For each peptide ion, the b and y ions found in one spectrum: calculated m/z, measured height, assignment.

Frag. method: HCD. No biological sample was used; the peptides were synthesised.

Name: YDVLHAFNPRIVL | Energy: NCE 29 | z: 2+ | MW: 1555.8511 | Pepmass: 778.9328
{231.170, 0.020} y2
{279.098, 0.340} b2
{350.177, 0.060} b6 2+
{378.166, 0.610} b3
{491.250, 0.080} b4
{500.355, 0.020} y4
{533.811, 1.000} y9 2+
{590.353, 0.300} y10 2+
{597.408, 0.330} y5
{607.309, 0.120} b10 2+
{628.309, 0.320} b5
{639.888, 0.290} y11 2+
{663.851, 0.130} b11 2+
{697.401, 0.090} y12 2+
{699.346, 0.270} b6
{711.451, 0.240} y6
{713.385, 0.270} b12 2+
{846.414, 0.080} b7
{858.520, 0.580} y7
{929.557, 0.890} y8
{960.457, 0.100} b8
{1066.616, 0.650} y9
{1179.700, 0.120} y10
{1278.768, 0.020} y11
//

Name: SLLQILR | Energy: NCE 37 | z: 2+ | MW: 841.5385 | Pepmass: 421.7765
{175.119, 0.680} y1
{201.123, 0.480} b2
{288.203, 0.220} y2
{401.287, 0.450} y3
{529.346, 0.750} y4
{642.430, 1.000} y5
{755.514, 0.020} y6
//

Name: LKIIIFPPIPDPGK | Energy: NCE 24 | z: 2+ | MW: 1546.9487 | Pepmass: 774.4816
{147.113, 0.020} y1
{242.186, 0.280} b2
{301.187, 0.500} y3
{355.270, 0.200} b3
{468.354, 0.220} b4
{513.267, 0.230} y5
{581.438, 0.310} b5
{717.940, 0.060} y13 2+
{723.404, 0.060} y7
{728.507, 0.580} b6
{820.456, 1.000} y8
{825.560, 0.020} b7
{967.525, 0.590} y9
{1035.697, 0.160} b9
{1080.609, 0.350} y10
{1193.693, 0.270} y11
{1247.776, 0.340} b11
{1306.777, 0.230} y12
//

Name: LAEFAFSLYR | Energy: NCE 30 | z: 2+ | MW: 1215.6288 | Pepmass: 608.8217
{175.119, 0.110} y1
{185.128, 0.960} b2
{314.171, 0.490} b3
{338.182, 0.160} y2
{343.187, 0.040} y5 2+
{451.266, 0.150} y3
{452.240, 0.020} y7 2+
{461.239, 0.080} b4
{532.277, 0.050} b5
{538.298, 0.620} y4
{685.367, 0.920} y5
{756.404, 1.000} y6
{903.472, 0.920} y7
{1032.515, 0.710} y8
{1103.552, 0.350} y9
//

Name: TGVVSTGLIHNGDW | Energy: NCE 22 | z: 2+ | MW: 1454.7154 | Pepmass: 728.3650
{159.076, 0.110} b2
{205.097, 0.120} y1
{258.145, 1.000} b3
{320.124, 0.040} y2
{357.213, 0.390} b4
{377.146, 0.010} y3
{444.245, 0.100} b5
{491.188, 0.040} y4
{506.746, 0.010} y9 2+
{545.293, 0.040} b6
{550.262, 0.020} y10 2+
{599.796, 0.140} y11 2+
{602.314, 0.020} b7
{626.320, 0.120} b13 2+
{628.247, 0.170} y5
{649.330, 0.050} y12 2+
{715.398, 0.040} b8
{741.331, 0.100} y6
{828.483, 0.030} b9
{854.416, 0.050} y7
{911.437, 0.210} y8
{965.541, 0.020} b10
{1012.485, 0.170} y9
{1099.517, 0.470} y10
{1136.606, 0.010} b12
{1198.585, 0.220} y11
{1251.633, 0.050} b13
//

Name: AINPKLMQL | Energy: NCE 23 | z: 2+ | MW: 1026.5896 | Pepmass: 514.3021
{132.102, 0.400} y1
{185.128, 0.680} b2
{260.160, 0.120} y2
{299.171, 0.390} b3
{365.220, 0.060} y6 2+
{391.201, 0.050} y3
{422.241, 0.310} y7 2+
{448.755, 0.200} b8 2+
{478.784, 0.040} y8 2+
{632.380, 0.030} y5
{637.403, 0.060} b6
{729.433, 0.830} y6
{768.444, 0.370} b7
{843.476, 1.000} y7
{896.502, 0.390} b8
//

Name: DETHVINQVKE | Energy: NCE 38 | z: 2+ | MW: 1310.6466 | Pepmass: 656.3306
{148.060, 0.070} y1
{245.077, 0.250} b2
{276.155, 0.810} y2
{346.124, 0.030} b3
{375.224, 0.090} y3
{405.193, 0.100} b7 2+
{469.222, 0.030} b8 2+
{483.183, 1.000} b4
{483.772, 0.040} y8 2+
{503.282, 0.020} y4
{534.296, 0.020} y9 2+
{582.252, 0.830} b5
{617.325, 0.070} y5
{695.336, 0.330} b6
{730.409, 0.070} y6
{809.379, 0.230} b7
{829.478, 0.050} y7
{937.437, 0.170} b8
{966.537, 0.020} y8
{1036.506, 0.020} b9
//

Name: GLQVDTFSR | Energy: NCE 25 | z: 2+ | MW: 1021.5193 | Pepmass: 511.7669
{171.113, 0.340} b2
{175.119, 0.020} y1
{262.151, 0.110} y2
{299.171, 0.540} b3
{313.151, 0.030} y5 2+
{398.240, 0.090} b4
{409.219, 0.140} y3
{426.714, 0.350} y7 2+
{483.256, 0.020} y8 2+
{510.267, 0.220} y4
{513.267, 0.020} b5
{614.314, 0.010} b6
{625.294, 0.790} y5
{724.362, 1.000} y6
{852.421, 0.430} y7
//

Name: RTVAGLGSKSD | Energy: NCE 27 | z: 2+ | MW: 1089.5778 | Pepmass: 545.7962
{221.077, 0.300} y2
{349.172, 0.200} y3
{435.761, 0.200} b9 2+
{479.277, 1.000} b10 2+
{493.225, 0.100} y5
{598.367, 0.400} b6
{655.389, 0.400} b7
{742.421, 1.000} b8
{870.516, 0.300} b9
//